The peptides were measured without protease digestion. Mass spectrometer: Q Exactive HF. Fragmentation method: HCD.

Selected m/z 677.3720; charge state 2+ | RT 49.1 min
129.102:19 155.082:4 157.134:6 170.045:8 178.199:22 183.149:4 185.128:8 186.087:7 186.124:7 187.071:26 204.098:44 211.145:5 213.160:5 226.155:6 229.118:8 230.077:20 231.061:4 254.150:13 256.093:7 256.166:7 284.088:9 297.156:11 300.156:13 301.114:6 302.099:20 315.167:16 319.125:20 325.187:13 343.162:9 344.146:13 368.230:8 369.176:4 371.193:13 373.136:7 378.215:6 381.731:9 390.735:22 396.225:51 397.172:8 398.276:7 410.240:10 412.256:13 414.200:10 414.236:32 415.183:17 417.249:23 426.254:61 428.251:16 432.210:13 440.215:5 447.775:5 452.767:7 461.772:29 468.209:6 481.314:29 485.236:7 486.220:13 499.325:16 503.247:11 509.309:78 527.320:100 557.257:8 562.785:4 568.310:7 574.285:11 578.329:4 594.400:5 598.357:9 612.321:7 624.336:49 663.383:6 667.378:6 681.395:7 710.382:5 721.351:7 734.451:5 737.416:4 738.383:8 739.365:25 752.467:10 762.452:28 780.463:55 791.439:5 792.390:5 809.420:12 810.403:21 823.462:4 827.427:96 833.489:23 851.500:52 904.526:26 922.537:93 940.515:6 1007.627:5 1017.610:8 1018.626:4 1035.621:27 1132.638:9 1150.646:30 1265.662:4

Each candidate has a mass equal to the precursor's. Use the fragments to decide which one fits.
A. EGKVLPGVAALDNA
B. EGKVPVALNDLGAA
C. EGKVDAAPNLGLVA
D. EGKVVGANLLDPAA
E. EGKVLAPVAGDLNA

EGKVLPGVAALDNA (A). The b and y ions that match come to 20 for A, 5 for B, 4 for C, 4 for D and 12 for E.

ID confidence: 0.99
Fragment assignments: {"155.082": "internal PG", "157.134": "internal AL-CO", "183.149": "internal LP-CO", "185.128": "internal AL", "186.087": "y2-H2O", "186.124": "internal GK", "187.071": "b2", "204.098": "y2", "211.145": "internal LP", "213.160": "internal VL", "229.118": "internal LD", "230.077": "internal DN", "254.150": "internal PGV", "256.166": "internal AAL", "297.156": "b3-H2O", "300.156": "internal ALD", "301.114": "y3-H2O", "302.099": "y3-NH3", "315.167": "b3", "319.125": "y3", "325.187": "internal PGVA", "343.162": "internal LDN", "371.193": "internal AALD", "381.731": "b8-H2O++", "390.735": "b8++", "396.225": "b4-H2O", "398.276": "internal GKVL", "414.200": "y4-H2O", "414.236": "b4", "415.183": "y4-NH3", "417.249": "b9-H2O++", "426.254": "b9++", "432.210": "y4", "452.767": "b10-H2O++", "461.772": "b10++", "485.236": "y5-H2O", "486.220": "y5-NH3", "499.325": "a5", "503.247": "y5", "509.309": "b5-H2O", "527.320": "b5", "557.257": "y6-NH3", "574.285": "y6", "624.336": "b13-NH3++", "663.383": "b7-H2O", "681.395": "b7", "752.467": "a8", "762.452": "b8-H2O", "780.463": "b8", "809.420": "y9-H2O", "810.403": "y9-NH3", "827.427": "y9", "833.489": "b9-H2O", "851.500": "b9", "904.526": "b10-H2O", "922.537": "b10", "940.515": "y10", "1007.627": "a11", "1017.610": "b11-H2O", "1035.621": "b11", "1132.638": "b12-H2O", "1150.646": "b12"}